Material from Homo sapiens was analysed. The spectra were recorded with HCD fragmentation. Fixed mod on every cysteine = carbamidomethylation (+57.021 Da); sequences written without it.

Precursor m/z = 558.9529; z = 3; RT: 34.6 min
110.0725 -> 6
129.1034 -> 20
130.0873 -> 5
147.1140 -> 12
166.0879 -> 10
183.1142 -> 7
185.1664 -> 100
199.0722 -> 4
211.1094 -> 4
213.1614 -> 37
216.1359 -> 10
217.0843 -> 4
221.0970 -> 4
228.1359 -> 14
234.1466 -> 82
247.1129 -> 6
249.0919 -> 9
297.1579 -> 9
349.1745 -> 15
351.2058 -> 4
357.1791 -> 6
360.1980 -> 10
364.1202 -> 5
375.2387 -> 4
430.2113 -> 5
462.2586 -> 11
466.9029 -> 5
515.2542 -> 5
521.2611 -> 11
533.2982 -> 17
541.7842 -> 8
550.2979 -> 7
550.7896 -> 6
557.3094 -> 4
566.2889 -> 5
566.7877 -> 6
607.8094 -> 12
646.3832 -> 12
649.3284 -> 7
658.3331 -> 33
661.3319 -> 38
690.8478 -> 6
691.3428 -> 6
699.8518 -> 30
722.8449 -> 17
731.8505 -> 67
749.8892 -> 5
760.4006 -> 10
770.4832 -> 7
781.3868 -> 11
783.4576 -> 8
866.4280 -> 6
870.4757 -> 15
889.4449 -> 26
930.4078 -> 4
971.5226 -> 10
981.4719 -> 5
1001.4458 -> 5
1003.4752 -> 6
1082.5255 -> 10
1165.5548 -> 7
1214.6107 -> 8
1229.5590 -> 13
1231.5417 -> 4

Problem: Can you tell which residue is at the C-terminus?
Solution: K, that is, lysine.

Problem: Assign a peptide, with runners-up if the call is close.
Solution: {"LVM[+15.9949]TDQTSHLALDSK": "near certain, 99%"}

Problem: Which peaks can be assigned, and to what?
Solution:
185.1664 a2
234.1466 y2
731.8505 y13++
213.1614 b2
658.3331 y12++
699.8518 y13-CH4SO++
129.1034 y1-H2O
722.8449 y13-H2O++
533.2982 y5
870.4757 y8
349.1745 y3
607.8094 y11++
147.1140 y1
646.3832 y6
521.2611 y14+++
781.3868 y14++
462.2586 y4
360.1980 b3
166.0879 y3-H2O++
971.5226 y9
216.1359 y2-H2O
249.0919 internal M[+15.9949]T
541.7842 y10-NH3++
1214.6107 y11
649.3284 y12-H2O++
550.2979 y10++
247.1129 internal VM[+15.9949]
110.0725 imm. H
130.0873 y1-NH3
364.1202 internal M[+15.9949]TD
199.0722 internal TD-H2O
217.0843 internal TD
221.0970 internal M[+15.9949]T-CO